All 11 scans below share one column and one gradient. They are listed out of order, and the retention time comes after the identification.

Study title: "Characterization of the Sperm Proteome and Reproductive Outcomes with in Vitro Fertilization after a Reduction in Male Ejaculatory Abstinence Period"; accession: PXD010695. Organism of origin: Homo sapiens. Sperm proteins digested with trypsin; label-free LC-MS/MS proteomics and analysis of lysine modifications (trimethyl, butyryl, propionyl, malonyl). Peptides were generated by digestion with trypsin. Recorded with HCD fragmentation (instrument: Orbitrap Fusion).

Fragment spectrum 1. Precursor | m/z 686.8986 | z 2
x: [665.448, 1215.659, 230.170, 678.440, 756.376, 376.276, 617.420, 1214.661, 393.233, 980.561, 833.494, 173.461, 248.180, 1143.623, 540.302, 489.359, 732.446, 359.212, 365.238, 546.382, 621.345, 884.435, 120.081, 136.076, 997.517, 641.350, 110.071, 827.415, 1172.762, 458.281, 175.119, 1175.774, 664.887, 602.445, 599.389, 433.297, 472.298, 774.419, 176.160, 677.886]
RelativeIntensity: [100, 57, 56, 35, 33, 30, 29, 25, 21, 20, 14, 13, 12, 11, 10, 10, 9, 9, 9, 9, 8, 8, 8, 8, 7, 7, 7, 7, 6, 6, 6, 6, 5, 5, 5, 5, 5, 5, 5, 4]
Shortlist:
1. (tmt)-YFTDAGLK(tmt)	very strong
Fragment ions: 376.276: y(1), 489.359: y(2), 546.382: y(3), 617.420: y(4), 732.446: y(5), 833.494: y(6), 980.561: y(7), 393.233: b(1), 540.302: b(2), 641.350: b(3), 756.376: b(4), 827.415: b(5), 884.435: b(6), 997.517: b(7), 365.238: a(1), 677.886: prec-H2O^2, 120.081: Imm-F, 136.076: Imm-Y, 230.170: tag ion
tR = 25.4 min

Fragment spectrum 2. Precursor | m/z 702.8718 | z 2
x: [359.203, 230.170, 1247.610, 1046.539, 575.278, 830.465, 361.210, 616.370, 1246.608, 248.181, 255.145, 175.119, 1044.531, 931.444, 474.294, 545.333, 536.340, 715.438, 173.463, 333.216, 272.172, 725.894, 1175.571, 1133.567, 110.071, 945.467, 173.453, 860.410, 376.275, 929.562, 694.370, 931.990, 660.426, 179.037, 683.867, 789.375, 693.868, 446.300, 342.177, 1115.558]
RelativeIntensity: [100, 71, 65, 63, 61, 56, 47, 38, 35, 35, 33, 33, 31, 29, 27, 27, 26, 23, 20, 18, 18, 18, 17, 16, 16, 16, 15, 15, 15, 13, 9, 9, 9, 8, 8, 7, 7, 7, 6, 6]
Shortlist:
1. (tmt)-MIAAVDTDSPR	very strong
Fragment ions: 175.119: y(1), 272.172: y(2), 359.203: y(3), 575.278: y(5), 789.375: y(7), 860.410: y(8), 931.444: y(9), 1044.531: y(10), 361.210: b(1), 474.294: b(2), 545.333: b(3), 616.370: b(4), 715.438: b(5), 830.465: b(6), 1046.539: b(8), 1133.567: b(9), 255.145: y(2)-NH3, 342.177: y(3)-NH3, 1115.558: b(9)-H2O, 333.216: a(1), 446.300: a(2), 693.868: prec-H2O^2, 230.170: tag ion, 694.370: prec-H2O^2 M+1
tR = 20.2 min

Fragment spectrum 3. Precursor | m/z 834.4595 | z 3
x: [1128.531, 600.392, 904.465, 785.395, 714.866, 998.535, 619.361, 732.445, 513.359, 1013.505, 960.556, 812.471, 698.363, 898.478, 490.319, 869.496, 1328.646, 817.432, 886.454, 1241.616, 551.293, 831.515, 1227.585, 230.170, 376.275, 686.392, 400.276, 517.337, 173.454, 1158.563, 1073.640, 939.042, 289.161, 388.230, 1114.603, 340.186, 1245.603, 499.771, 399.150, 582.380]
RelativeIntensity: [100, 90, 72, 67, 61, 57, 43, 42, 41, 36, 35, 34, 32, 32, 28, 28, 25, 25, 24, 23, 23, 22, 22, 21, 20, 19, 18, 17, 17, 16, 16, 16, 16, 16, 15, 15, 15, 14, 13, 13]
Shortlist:
1. (tmt)-EVVEMSPLENAIEVLENK(tmt)	very strong
Fragment ions: 376.275: y(1), 490.319: y(2), 619.361: y(3), 732.445: y(4), 831.515: y(5), 960.556: y(6), 1073.640: y(7), 686.392: b(4), 817.432: b(5), 904.465: b(6), 1114.603: b(8), 886.454: b(6)-H2O, 340.186: int(PLE), 230.170: tag ion
tR = 37.5 min

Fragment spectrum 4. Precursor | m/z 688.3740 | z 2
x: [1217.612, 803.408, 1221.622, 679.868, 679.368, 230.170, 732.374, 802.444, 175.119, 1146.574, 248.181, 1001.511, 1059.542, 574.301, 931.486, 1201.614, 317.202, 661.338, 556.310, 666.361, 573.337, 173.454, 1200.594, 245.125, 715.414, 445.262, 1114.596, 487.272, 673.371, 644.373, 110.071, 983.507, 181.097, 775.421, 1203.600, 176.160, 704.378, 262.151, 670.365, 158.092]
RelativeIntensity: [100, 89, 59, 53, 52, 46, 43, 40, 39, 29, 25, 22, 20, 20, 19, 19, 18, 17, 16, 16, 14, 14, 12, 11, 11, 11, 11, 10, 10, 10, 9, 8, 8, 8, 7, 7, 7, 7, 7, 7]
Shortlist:
1. (tmt)-SQESAAPTLSR	very strong
Fragment ions: 175.119: y(1), 262.151: y(2), 573.337: y(5), 644.373: y(6), 715.414: y(7), 802.444: y(8), 931.486: y(9), 1059.542: y(10), 317.202: b(1), 445.262: b(2), 574.301: b(3), 661.338: b(4), 732.374: b(5), 803.408: b(6), 1001.511: b(8), 1114.596: b(9), 158.092: y(1)-NH3, 245.125: y(2)-NH3, 556.310: y(5)-NH3, 983.507: b(8)-H2O, 704.378: a(5), 775.421: a(6), 679.368: prec-H2O^2, 230.170: tag ion, 679.868: prec-H2O^2 M+1
tR = 13.4 min

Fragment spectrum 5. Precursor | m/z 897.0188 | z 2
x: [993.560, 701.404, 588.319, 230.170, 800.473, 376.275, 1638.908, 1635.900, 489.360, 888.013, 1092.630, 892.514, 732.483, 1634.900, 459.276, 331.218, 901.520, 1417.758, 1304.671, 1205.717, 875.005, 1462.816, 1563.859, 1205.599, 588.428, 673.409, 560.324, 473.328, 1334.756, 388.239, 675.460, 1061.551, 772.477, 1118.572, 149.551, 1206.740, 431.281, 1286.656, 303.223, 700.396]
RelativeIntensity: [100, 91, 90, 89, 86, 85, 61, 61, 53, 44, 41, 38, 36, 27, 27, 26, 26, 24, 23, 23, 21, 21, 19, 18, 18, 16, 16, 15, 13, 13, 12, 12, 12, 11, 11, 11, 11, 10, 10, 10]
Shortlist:
1. (tmt)-TGAELVTC(cam)GSVLK(tmt)	very strong
Fragment ions: 376.275: y(1), 489.360: y(2), 588.428: y(3), 675.460: y(4), 732.483: y(5), 892.514: y(6), 993.560: y(7), 1092.630: y(8), 1205.717: y(9), 1334.756: y(10), 1462.816: y(12), 331.218: b(1), 388.239: b(2), 459.276: b(3), 588.319: b(4), 701.404: b(5), 800.473: b(6), 901.520: b(7), 1061.551: b(8), 1118.572: b(9), 1205.599: b(10), 1304.671: b(11), 1417.758: b(12), 1286.656: b(11)-H2O, 303.223: a(1), 431.281: a(3), 560.324: a(4), 673.409: a(5), 772.477: a(6), 888.013: prec-H2O^2, 230.170: tag ion
tR = 24.4 min

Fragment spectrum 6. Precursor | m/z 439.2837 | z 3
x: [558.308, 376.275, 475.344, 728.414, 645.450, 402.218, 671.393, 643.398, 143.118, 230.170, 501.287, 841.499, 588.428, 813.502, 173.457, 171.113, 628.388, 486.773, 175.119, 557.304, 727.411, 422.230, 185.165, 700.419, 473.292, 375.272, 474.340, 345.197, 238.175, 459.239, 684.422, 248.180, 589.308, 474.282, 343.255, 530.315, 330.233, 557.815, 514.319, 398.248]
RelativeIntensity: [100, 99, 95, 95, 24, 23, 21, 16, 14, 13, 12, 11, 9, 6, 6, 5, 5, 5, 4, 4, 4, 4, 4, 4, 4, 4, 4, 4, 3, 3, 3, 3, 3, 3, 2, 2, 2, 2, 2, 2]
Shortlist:
1. (tmt)-GDVGLGLVK(tmt)	very strong
Fragment ions: 376.275: y(1), 475.344: y(2), 238.175: y(2)^2, 588.428: y(3), 645.450: y(4), 402.218: b(2), 501.287: b(3), 558.308: b(4), 671.393: b(5), 728.414: b(6), 841.499: b(7), 473.292: a(3), 530.315: a(4), 643.398: a(5), 700.419: a(6), 813.502: a(7), 143.118: int(GL-CO), 171.113: int(GL), 230.170: tag ion
tR = 25.3 min

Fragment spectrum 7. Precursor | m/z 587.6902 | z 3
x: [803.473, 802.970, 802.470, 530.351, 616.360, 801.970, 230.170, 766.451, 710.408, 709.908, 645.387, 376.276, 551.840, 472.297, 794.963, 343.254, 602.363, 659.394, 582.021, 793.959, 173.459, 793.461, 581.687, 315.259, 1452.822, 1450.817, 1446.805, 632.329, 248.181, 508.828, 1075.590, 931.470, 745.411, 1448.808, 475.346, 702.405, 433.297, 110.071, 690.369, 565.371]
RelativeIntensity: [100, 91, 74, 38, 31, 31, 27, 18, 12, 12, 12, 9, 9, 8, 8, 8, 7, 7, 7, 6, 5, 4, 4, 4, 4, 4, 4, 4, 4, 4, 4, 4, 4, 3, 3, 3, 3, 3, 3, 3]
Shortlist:
1. (tmt)-LEC(cam)LK(tmt)EPGK(tmt)	very strong
Fragment ions: 376.276: y(1), 433.297: y(2), 530.351: y(3), 659.394: y(4), 508.828: y(5)^2, 565.371: y(6)^2, 645.387: y(7)^2, 709.908: y(8)^2, 343.254: b(1), 472.297: b(2), 632.329: b(3), 745.411: b(4), 551.840: b(5)^2, 616.360: b(6)^2, 315.259: a(1), 581.687: prec-H2O^3, 230.170: tag ion, 582.021: prec-H2O^3 M+1, 710.408: y(8)^2 M+1
tR = 21.0 min

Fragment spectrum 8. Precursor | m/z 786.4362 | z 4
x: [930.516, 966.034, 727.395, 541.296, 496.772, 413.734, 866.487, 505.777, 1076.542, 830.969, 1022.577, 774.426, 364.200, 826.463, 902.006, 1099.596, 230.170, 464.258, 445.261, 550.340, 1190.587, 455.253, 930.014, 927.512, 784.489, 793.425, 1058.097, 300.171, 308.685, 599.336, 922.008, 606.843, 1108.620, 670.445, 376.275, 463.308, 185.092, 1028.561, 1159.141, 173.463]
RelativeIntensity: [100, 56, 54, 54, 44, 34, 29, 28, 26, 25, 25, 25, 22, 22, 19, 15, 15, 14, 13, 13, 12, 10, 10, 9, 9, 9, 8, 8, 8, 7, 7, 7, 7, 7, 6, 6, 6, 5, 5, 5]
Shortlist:
1. (tmt)-SAGPGQVTTALAGAAIK(tmt)NPGENESSK(tmt)	very strong
Fragment ions: 376.275: y(1), 463.308: y(2), 550.340: y(3), 793.425: y(5), 1076.542: y(8), 1190.587: y(9), 774.426: y(10)^2, 830.969: y(11)^2, 866.487: y(12)^2, 902.006: y(13)^2, 930.516: y(14)^2, 966.034: y(15)^2, 1022.577: y(16)^2, 1058.097: y(17)^2, 1108.620: y(18)^2, 1159.141: y(19)^2, 445.261: b(3), 599.336: b(5), 727.395: b(6), 826.463: b(7), 927.512: b(8), 1028.561: b(9), 1099.596: b(10), 922.008: y(14)-NH3^2, 230.170: tag ion
tR = 23.8 min

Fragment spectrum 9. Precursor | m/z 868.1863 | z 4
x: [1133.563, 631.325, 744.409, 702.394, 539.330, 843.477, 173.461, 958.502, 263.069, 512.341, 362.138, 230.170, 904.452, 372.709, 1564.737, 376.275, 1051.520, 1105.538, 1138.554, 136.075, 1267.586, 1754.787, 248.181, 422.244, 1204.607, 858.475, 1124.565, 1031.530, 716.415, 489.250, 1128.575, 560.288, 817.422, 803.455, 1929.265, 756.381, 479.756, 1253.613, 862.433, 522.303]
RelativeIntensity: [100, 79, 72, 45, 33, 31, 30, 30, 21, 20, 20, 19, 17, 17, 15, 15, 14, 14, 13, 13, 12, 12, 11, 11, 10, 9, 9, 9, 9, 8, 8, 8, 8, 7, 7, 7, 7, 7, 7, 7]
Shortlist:
1. (tmt)-SGDAAIVDM(ox)VPGK(tmt)PMC(cam)VESFSDYPPLGR	very strong
Fragment ions: 539.330: y(5), 702.394: y(6), 817.422: y(7), 904.452: y(8), 1051.520: y(9), 1138.554: y(10), 1267.586: y(11), 1754.787: y(15), 1133.563: y(18)^2, 489.250: b(3), 560.288: b(4), 631.325: b(5), 744.409: b(6), 843.477: b(7), 958.502: b(8), 1105.538: b(9), 1204.607: b(10), 858.475: b(13)^2, 522.303: y(5)-NH3, 1124.565: y(18)-H2O^2, 716.415: a(6), 263.069: int(DM(ox)), 362.138: int(VDM(ox)), 512.341: int(PGK(tmt)), 136.075: Imm-Y, 230.170: tag ion
tR = 29.6 min

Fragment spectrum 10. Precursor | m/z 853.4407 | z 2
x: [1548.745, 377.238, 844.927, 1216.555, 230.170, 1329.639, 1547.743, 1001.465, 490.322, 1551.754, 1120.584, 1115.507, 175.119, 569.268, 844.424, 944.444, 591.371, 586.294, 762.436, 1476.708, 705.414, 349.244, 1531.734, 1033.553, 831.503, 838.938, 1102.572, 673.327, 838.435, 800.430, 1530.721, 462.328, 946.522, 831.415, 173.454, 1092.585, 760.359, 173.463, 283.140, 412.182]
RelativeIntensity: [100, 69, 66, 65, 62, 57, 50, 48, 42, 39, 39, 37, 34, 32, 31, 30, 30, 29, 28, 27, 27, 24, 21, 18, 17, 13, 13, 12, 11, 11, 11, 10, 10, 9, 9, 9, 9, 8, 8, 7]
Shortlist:
1. (tmt)-FLTNGPSSSPGQER	very strong
Fragment ions: 175.119: y(1), 586.294: y(5), 673.327: y(6), 760.359: y(7), 944.444: y(9), 1001.465: y(10), 1115.507: y(11), 1216.555: y(12), 1329.639: y(13), 377.238: b(1), 490.322: b(2), 591.371: b(3), 705.414: b(4), 762.436: b(5), 946.522: b(7), 1033.553: b(8), 1120.584: b(9), 569.268: y(5)-NH3, 1102.572: b(9)-H2O, 349.244: a(1), 462.328: a(2), 1092.585: a(9), 844.927: prec-NH3^2, 283.140: int(PGQ), 412.182: int(PGQE), 230.170: tag ion
tR = 19.9 min

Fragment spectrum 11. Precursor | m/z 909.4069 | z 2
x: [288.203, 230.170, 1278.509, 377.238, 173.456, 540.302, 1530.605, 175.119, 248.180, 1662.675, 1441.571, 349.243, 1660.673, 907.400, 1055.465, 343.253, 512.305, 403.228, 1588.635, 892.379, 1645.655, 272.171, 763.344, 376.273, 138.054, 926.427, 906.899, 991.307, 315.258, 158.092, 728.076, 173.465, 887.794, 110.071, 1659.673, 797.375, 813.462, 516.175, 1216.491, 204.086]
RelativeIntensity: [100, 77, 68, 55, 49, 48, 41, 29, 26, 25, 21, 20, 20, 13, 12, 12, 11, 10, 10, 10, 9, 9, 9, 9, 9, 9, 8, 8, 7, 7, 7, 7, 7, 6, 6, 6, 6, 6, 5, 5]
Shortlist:
1. (tmt)-FYPC(cam)EEC(cam)AEDLR	very strong
Fragment ions: 175.119: y(1), 288.203: y(2), 403.228: y(3), 763.344: y(6), 892.379: y(7), 1278.509: y(10), 1441.571: y(11), 377.238: b(1), 540.302: b(2), 926.427: b(5), 1055.465: b(6), 1530.605: b(10), 158.092: y(1)-NH3, 349.243: a(1), 512.305: a(2), 516.175: int(PC(cam)EE), 230.170: tag ion
tR = 24.0 min